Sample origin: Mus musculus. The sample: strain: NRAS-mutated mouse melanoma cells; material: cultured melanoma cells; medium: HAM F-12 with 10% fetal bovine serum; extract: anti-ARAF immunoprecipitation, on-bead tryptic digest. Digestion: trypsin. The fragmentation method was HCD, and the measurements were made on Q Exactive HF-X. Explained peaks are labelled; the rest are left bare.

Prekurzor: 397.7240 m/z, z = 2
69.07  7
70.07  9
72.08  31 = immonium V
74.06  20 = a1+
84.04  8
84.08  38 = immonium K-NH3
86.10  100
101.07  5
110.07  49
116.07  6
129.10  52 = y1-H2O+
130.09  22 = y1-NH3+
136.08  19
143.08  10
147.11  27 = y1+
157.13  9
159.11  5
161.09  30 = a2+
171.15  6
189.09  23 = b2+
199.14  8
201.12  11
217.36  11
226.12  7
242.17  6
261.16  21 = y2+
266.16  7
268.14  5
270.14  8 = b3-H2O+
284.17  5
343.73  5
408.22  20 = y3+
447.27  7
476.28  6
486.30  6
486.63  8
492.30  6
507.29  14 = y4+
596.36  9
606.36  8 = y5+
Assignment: TSVVFNK (high, 99%)
Chemical formula: C36H59N9O11; Precursor error: +0.1 ppm; Matched intensity: 48%; Bonds covered: 5 of 6; From protein: DNA-directed RNA polymerase I subunit RPA12 (Polr1h, Q791N7)